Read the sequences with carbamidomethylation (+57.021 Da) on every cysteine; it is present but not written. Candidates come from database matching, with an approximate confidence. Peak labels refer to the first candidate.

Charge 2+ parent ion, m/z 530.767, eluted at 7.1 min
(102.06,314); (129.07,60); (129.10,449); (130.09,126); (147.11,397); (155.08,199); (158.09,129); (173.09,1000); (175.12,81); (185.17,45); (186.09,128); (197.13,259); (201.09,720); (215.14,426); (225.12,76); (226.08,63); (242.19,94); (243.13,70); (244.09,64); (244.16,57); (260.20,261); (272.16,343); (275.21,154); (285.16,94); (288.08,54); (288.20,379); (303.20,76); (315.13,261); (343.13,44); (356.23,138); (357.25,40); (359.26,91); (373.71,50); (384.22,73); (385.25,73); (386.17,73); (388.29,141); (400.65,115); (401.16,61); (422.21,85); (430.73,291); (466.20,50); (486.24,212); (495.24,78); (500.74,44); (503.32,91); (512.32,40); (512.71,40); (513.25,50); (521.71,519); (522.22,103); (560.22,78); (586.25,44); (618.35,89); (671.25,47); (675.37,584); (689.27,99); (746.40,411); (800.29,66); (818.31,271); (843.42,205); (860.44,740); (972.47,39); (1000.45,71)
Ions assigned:
102.06 → E immonium
129.07 → internal-AG
129.10 → y1-H2O
130.09 → y1-NH3
147.11 → y1
158.09 → internal-NA-CO
173.09 → a2
186.09 → internal-NA
201.09 → b2
226.08 → internal-EN-H2O
242.19 → internal-LK
244.09 → internal-EN
275.21 → y2
288.08 → internal-GDD
315.13 → b3
373.71 → y7^2
386.17 → b4
388.29 → y3
401.16 → internal-GDDL
422.21 → y8-NH3^2
430.73 → y8^2
486.24 → y9-H2O^2
495.24 → y9^2
503.32 → y4
618.35 → y5
675.37 → y6
746.40 → y7
843.42 → y8-NH3
860.44 → y8
972.47 → y9-NH3
Peptide: AENAGDDLKK - firm, 99%
Elemental formula: C43H73N13O18; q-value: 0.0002; Source protein: Uncharacterized protein (AXG93_1478s1070, A0A176VKW0); Precursor neutral mass: 1059.519 Da; Stretches of unproven order: none

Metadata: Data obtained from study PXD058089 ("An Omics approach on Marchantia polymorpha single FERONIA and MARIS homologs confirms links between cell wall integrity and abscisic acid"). In terms of species, the sample is from Marchantia polymorpha. Conditions of this sample: run type: fraction series; material: thallus with rhizoids; pooled conditions: Tak-1, Tak-2, Mpfer-1, Mpmri-1; extract: strong cation exchange fractionation; fraction: SCX fraction 5. Digestion enzyme: trypsin. Fragmentation by HCD; spectra measured on Q Exactive Plus.